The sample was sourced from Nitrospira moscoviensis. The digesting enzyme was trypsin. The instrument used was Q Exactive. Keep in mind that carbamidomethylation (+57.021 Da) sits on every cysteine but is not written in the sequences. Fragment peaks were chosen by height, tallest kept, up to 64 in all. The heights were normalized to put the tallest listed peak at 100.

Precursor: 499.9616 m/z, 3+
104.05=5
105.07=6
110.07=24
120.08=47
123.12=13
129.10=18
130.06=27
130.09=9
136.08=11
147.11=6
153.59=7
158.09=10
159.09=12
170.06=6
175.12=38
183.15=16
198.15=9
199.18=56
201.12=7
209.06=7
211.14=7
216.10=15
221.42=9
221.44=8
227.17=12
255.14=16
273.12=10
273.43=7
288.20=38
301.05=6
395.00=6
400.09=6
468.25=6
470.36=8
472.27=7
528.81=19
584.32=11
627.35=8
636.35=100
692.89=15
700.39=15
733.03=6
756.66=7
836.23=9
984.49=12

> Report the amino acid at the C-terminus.
It is arginine (R).

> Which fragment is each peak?
y1-17 (158.09), y1 (175.12), a2 (199.18), int LS (201.12), int SQ (216.10), b2 (227.17), y2 (288.20), y8^2 (472.27), y9^2 (528.81), y10-17^2 (584.32), y11-18^2 (627.35), y11^2 (636.35), y12^2 (692.89), y6 (700.39)

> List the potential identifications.
LLSQLSRPVSELR [very high]

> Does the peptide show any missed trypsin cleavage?
There are none.

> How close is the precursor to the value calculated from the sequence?
The calculated m/z equals 499.9631; accordingly, the error equals -3.0 ppm.